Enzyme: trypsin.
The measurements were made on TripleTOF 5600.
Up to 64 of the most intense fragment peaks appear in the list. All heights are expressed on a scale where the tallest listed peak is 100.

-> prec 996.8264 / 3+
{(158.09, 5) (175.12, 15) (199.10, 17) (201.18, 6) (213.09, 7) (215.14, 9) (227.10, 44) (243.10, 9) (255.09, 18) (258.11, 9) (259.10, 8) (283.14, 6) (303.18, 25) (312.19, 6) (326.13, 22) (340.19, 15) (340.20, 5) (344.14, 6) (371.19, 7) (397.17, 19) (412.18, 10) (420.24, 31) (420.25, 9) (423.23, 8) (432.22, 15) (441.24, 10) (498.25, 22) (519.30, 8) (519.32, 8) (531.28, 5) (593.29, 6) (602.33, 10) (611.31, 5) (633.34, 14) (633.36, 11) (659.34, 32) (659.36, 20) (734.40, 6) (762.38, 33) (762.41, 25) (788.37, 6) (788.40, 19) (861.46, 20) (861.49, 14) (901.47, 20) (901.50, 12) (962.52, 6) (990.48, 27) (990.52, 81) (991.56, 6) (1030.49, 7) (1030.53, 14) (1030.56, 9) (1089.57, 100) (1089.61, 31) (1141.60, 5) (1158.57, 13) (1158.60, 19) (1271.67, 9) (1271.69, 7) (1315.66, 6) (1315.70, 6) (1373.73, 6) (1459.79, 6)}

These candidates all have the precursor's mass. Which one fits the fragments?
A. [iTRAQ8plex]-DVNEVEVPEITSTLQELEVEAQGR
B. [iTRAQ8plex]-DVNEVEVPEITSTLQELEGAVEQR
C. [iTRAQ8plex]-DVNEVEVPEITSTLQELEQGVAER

B
b and y ions that find a matching peak: 15 for A, 19 for B and 16 for C.

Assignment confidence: 99%
Interpreted peaks: {"y1-NH3": 158.09, "y1": 175.12, "int. IT": 215.14, "int. PE": 227.10, "int. QE": 258.11, "y2": 303.18, "int. PEI": 340.19, "int. LQE": 371.19, "b1": 420.24, "y3": 432.22, "b2": 519.30, "y4": 531.28, "y5": 602.33, "b3": 633.34, "y6": 659.34, "a4": 734.40, "b4": 762.41, "y7": 788.40, "b5": 861.46, "y8": 901.47, "b6": 990.52, "y9": 1030.53, "b7": 1089.57, "y10": 1158.57, "y11": 1271.67, "b9": 1315.66}